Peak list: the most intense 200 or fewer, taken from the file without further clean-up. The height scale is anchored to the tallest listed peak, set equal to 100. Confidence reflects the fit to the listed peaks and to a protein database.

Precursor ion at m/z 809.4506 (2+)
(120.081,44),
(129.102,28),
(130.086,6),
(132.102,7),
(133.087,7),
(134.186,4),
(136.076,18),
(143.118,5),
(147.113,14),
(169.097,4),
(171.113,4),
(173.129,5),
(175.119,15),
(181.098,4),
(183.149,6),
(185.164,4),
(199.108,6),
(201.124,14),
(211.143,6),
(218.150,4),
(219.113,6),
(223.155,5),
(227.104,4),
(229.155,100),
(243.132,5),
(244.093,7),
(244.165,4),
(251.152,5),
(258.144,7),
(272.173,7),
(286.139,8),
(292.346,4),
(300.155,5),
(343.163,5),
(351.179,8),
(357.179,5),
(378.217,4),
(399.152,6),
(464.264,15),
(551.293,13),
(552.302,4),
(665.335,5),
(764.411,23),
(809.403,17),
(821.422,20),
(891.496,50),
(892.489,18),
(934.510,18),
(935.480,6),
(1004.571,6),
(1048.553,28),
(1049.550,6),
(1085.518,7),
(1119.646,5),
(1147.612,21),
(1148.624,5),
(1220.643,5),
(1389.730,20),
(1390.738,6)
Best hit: NVHLSGGVGIGGVLEPL (confidence 99%)
Modifications: none | Molecular formula: C72H120N20O22 | Error: -1.2 ppm | Stretches of unproven order: N1-H3, L14-E15
Ions assigned:
132.10: y1
229.16: y2
351.18: b3
464.26: b4
551.29: b5
665.34: b7
764.41: b8
821.42: b9
934.51: b10
1048.55: b12
1147.61: b13
1389.73: b15
211.14: y2-H2O
143.12: internal GI-CO
171.11: internal GI
173.13: internal LS-CO
199.11: internal EP-CO
201.12: internal LS
223.16: internal HL-CO
227.10: internal EP
243.13: internal LE
251.15: internal HL
258.14: internal LSG
1049.55: b12 M+1
1148.62: b13 M+1
1390.74: b15 M+1

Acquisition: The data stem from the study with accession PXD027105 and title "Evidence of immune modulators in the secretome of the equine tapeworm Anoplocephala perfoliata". Experimental condition: organism: Anoplocephala perfoliata; material: excretory-secretory products (culture supernatant of adult worms); medium: supplemented DMEM; time: 5 h in vitro maintenance. Proteolysis was carried out with trypsin. These spectra were measured on Q Exactive HF.